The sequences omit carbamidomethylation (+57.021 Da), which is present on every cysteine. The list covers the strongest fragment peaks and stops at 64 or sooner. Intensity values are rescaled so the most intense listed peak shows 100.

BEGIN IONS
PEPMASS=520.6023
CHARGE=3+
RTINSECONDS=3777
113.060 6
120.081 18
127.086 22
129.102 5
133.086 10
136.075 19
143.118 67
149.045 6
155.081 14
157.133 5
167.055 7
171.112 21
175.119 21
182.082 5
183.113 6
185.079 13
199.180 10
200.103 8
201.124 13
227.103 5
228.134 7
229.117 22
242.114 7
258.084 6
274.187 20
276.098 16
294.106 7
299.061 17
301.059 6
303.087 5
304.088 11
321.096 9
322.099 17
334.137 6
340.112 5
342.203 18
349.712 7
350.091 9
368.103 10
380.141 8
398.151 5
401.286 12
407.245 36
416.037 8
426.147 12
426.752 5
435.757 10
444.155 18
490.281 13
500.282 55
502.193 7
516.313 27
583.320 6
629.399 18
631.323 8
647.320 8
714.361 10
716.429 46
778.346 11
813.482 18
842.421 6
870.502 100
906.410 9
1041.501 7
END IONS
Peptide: LDLIAQQM(+15.99)MPEVR
Confidence in the match: 0.65
Also possible: LDLIAQQMM(+15.99)PEVR (0.30)
Species: Homo sapiens
Neutral mass: 1558.785 Da
Marked peaks, taking the likeliest candidate:
ion	m/z
y4	500.282
b2	229.117
y1	175.119
y2	274.187
b3	342.203
a2	201.124
y6-CH4SO	714.361
y7	906.410
y5	631.323
y7-CH4SO	842.421

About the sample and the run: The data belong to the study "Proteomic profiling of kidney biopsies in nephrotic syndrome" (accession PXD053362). Organism of origin: Homo sapiens. Conditions of this sample: material: laser-microdissected kidney biopsy tissue (FFPE); clinical group: idiopathic nephrotic syndrome. Proteolysis: trypsin. MS/MS on Orbitrap Exploris 480, fragmentation by HCD.